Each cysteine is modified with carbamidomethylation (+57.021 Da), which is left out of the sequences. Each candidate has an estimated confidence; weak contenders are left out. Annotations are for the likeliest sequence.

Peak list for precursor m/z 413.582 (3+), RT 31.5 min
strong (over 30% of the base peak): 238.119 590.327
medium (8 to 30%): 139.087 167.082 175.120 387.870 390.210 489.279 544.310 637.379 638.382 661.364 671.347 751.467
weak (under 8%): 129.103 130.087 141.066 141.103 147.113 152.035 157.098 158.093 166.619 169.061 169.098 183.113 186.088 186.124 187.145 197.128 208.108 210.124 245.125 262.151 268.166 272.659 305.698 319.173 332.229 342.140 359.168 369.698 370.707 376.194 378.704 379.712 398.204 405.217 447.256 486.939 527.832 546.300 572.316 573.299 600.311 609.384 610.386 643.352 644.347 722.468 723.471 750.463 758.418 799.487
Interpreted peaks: 158.093 (a(2)), 169.061 (b(2)-NH3), 175.120 (y(1)), 186.088 (b(2)), 245.125 (y(2)-NH3), 262.151 (y(2)), 319.173 (y(3)), 390.210 (y(4)), 489.279 (y(5)), 609.384 (a(6)), 637.379 (b(6)), 722.468 (a(7)), 750.463 (b(7))
Best match: GQVRPVIVAGSR, 99%
Modifications: none | Formula: C53H95N19O15 | Share of listed intensity explained: 19% | Cleavages seen: 7 of 11 | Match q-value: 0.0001 | Source protein: Photosystem-II repair protein (REP27, A1YSB4) | Protein's organism: Chlamydomonas reinhardtii | Neutral mass: 1237.724 Da | Stretches of unproven order: G1-Q2, V3-V6

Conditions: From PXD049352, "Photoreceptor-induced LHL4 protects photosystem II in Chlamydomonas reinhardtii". Source species: Chlamydomonas reinhardtii. The study examines how the LHC-like protein LHL4, induced by UV-B and blue light photoreceptor signalling in Chlamydomonas reinhardtii, protects photosystem II under light stress. Crosslinking mass spectrometry was applied to LHL4-containing blue native gel bands from thylakoids to map its interaction with monomeric photosystem II core complexes. The enzyme used for digestion was trypsin. Instrument: Orbitrap Exploris 480.